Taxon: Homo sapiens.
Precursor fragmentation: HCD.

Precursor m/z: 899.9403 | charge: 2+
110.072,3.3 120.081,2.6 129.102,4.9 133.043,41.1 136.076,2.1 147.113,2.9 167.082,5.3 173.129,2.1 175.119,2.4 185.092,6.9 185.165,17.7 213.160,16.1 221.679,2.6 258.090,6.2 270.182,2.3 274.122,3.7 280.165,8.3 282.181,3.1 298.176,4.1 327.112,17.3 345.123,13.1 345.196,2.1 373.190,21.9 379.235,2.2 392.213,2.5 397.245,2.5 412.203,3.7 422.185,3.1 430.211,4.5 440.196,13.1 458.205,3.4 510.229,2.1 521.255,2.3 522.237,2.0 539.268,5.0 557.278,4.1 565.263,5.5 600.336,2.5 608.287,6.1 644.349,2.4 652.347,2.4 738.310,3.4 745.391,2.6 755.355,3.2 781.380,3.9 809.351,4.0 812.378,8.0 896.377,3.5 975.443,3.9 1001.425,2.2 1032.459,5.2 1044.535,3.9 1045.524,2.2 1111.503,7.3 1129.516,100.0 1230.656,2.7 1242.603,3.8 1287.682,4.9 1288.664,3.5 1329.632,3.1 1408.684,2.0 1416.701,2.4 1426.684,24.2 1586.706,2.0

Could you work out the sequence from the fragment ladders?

Neutral mass 1797.866 Da (precursor m/z 899.9403, 2+).

y-ion ladder, read starting at the C-terminus, from H2O plus a proton (19.018):
y1 147.113: +128.095 = K
y ion 392.213: +245.100 = maybe M + N; order not shown
y ion 521.255: +129.042 = E
y ion 608.287: +87.032 = S
y ion 755.355: +147.068 = F
y ion 812.378: +57.023 = G
y ion 975.443: +163.065 = Y
y ion 1032.459: +57.016 = G
y ion 1129.516: +97.057 = P
y ion 1242.603: +113.087 = L/I
y ion 1329.632: +87.029 = S
y ion 1426.684: +97.052 = P
y ion 1586.706: +160.022 = C(+57.02)
Mass difference, last y ion to MH+: 212.17 = maybe L/I + V; order not shown

b ladder, read from the N-terminal end, beginning with a proton (1.007):
b2 213.160: +212.153 = maybe L/I + V; order not shown
b3 373.190: +160.030 = C(+57.02)
b5 557.278: +184.088 = maybe P + S; order not shown

These singly charged ions give only part of the sequence: {212.153}C(+57.02)PSLPGYGFSE{245.100}K. Any L could be I.

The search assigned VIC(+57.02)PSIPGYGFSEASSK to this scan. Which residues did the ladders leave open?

VI accounts for the 212.153 gap (calc. 212.152).
ASS accounts for the 245.100 gap (calc. 245.101).
The whole peptide comes to 1797.861 Da, against 1797.866 measured.

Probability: 0.99
Assignments:
  120.081 F immonium
  129.102 y(1)-H2O
  133.043 C(cam) immonium
  136.076 Y immonium
  147.113 y(1)
  167.082 int. PS-H2O
  185.092 int. PS
  185.165 a(2)
  213.160 b(2)
  258.090 int. C(+57.02)P
  274.122 int. IC(+57.02)
  280.165 int. PSI-H2O
  298.176 int. PSI
  327.112 int. C(+57.02)PS-H2O
  345.123 int. C(+57.02)PS
  345.196 a(3)
  373.190 b(3)
  392.213 y(4)
  458.205 int. IC(+57.02)PS
  521.255 y(5)
  522.237 int. PGYGF
  539.268 b(5)-H2O
  557.278 b(5)
  565.263 y(11)²⁺
  608.287 y(6)
  652.347 b(6)-H2O
  755.355 y(7)
  812.378 y(8)
  975.443 y(9)
  1032.459 y(10)
  1111.503 y(11)-H2O
  1129.516 y(11)
  1242.603 y(12)
  1329.632 y(13)
  1408.684 y(14)-H2O
  1426.684 y(14)
  1586.706 y(15)